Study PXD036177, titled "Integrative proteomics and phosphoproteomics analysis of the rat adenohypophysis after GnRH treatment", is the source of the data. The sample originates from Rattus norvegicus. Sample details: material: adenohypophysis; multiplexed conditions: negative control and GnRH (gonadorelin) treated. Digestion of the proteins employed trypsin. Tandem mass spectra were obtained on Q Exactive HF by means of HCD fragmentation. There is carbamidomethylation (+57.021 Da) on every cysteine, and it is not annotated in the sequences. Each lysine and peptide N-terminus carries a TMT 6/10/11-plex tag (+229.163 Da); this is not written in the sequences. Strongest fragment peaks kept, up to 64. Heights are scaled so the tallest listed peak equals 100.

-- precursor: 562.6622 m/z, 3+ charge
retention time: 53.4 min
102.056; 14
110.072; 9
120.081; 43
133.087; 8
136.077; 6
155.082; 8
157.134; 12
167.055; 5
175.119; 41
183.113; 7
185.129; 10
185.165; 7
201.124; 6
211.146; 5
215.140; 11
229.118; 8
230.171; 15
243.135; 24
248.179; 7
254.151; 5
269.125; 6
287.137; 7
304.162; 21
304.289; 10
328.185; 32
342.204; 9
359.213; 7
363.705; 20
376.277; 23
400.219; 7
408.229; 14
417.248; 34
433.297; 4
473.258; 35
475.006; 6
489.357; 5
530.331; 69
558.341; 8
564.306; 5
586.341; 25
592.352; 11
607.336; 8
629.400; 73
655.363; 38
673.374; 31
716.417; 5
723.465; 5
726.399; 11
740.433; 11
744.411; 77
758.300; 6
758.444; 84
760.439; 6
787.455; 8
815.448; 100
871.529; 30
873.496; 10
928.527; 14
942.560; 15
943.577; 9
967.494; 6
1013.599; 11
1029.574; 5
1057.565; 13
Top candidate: ENLSAALEVILER
Estimated probability: 0.99
Matched intensity: 76% | Cleavages seen: 12 of 12 | Protein: Alpha-catulin (Ctnnal1, D4A739) | Species: Rattus norvegicus | Residues the ladder does not order: none
Matched peaks:
m/z 815.448: b6
m/z 758.444: y6
m/z 744.411: b5
m/z 629.400: y5
m/z 530.331: y4
m/z 175.119: y1
m/z 655.363: b4-H2O
m/z 473.258: b2
m/z 417.248: y3
m/z 673.374: b4
m/z 871.529: y7
m/z 586.341: b3
m/z 243.135: int LE
m/z 304.162: y2
m/z 230.171: intact tag
m/z 942.560: y8
m/z 928.527: b7
m/z 102.056: imm. E
m/z 1057.565: b8
m/z 157.134: int AL-CO
m/z 1013.599: y9
m/z 740.433: y6-H2O
m/z 726.399: b5-H2O
m/z 215.140: int LE-CO
m/z 185.129: int AL
m/z 342.204: int LEV
m/z 229.118: int EV
m/z 787.455: a6
m/z 558.341: a3
m/z 183.113: int LS-H2O
m/z 287.137: y2-NH3
m/z 400.219: y3-NH3
m/z 359.213: b1
m/z 201.124: int LS
m/z 1029.574: a8
m/z 716.417: a5